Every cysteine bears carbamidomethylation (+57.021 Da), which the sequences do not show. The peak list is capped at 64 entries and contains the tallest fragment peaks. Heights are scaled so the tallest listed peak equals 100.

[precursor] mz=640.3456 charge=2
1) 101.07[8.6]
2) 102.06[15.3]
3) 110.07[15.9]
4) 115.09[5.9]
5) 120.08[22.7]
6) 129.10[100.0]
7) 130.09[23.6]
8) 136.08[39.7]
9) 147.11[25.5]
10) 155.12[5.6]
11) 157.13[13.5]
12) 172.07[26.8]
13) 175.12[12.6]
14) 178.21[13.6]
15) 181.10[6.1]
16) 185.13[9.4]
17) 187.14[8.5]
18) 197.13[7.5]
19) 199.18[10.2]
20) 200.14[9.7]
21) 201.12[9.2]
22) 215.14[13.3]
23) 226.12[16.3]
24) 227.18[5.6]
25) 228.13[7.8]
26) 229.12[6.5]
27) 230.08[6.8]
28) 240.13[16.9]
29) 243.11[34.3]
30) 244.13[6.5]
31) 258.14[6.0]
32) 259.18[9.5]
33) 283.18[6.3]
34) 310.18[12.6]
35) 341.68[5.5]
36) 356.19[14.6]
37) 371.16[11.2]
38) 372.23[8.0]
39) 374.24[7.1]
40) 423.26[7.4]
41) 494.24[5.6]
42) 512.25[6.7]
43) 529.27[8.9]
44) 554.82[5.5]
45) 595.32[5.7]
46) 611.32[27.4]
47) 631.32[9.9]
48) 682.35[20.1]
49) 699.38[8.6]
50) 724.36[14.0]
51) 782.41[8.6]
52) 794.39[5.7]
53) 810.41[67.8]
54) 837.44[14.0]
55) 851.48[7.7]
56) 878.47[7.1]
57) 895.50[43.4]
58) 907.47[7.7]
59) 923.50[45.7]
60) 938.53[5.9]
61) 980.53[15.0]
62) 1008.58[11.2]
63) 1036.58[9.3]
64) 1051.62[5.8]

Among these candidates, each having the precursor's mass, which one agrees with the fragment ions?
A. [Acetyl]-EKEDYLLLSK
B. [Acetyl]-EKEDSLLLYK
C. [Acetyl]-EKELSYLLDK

B. Matches (b and y ions) = 4 for A, 6 for B and 4 for C.

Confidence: very high
What each peak is:
129.10,y1-H2O
136.08,immonium Y
147.11,y1
130.09,y1-NH3
102.06,immonium E
980.53,y8
310.18,y2
851.48,y7
423.26,y3
554.82,y9++